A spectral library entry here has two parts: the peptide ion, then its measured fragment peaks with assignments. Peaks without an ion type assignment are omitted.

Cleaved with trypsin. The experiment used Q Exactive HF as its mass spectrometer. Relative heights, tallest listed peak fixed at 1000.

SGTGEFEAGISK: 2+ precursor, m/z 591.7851
129.102	1000 <y1-H2O>
234.145	339 <y2>
120.081	262 <imm(F)>
475.291	260 <y5>
147.113	255 <y1>
130.086	234 <y1-NH3>
404.250	178 <y4>
216.098	174 <int(GTG)>
937.457	166 <y9>
751.395	156 <y7>
604.328	119 <y6>
145.061	102 <b2>
347.227	101 <y3>
285.118	81 <b4-H2O>
216.135	79 <y2-H2O>
228.097	77 <b3-H2O>
348.153	68 <int(FEA)>
405.177	68 <int(FEAG)>
329.181	60 <int(AGIS)>
246.107	59 <b3>
198.087	56 <int(GTG-H2O)>
258.107	55 <int(EAG)>
240.097	50 <int(EAG-H2O)>
Probability correct: 0.99

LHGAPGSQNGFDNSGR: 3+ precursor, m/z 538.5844
548.241	1000 <y5>
120.081	913 <imm(F)>
433.215	878 <y4>
251.150	722 <b2>
175.119	710 <y1>
379.208	611 <b4>
308.171	505 <b3>
752.336	497 <y7>
866.373	361 <y8>
361.196	340 <b4-H2O>
695.309	335 <y6>
533.284	335 <b6>
602.303	249 <b7-H2O>
319.172	236 <y3>
158.092	227 <y1-NH3>
266.124	224 <int(HGA)>
849.348	220 <y8-NH3>
416.191	211 <y4-NH3>
195.087	196 <int(HG)>
223.155	186 <a2>
155.081	177 <int(PG)>
232.140	168 <y2>
620.315	151 <b7>
129.066	149 <int(GA)>
177.102	146 <int(GF-CO)>
226.118	135 <int(GAP)>
127.087	129 <int(PG-CO)>
205.098	122 <int(GF)>
169.097	120 <int(AP)>
145.061	119 <int(GS)>
141.102	118 <int(AP-CO)>
Probability correct: 0.99

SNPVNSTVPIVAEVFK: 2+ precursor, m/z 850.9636
202.082	1000 <b2>
902.534	891 <y8>
510.292	612 <int(PIVAE)>
609.361	490 <int(PIVAEV)>
311.172	489 <int(NPV)>
129.103	423 <y1-H2O>
294.182	386 <y2>
299.134	339 <b3>
593.331	335 <y5>
310.213	298 <int(VPI)>
522.291	295 <y4>
495.220	290 <b5-NH3>
300.155	267 <int(VAE)>
120.082	253 <imm(F)>
398.205	247 <b4>
393.251	212 <y3>
Probability correct: 0.99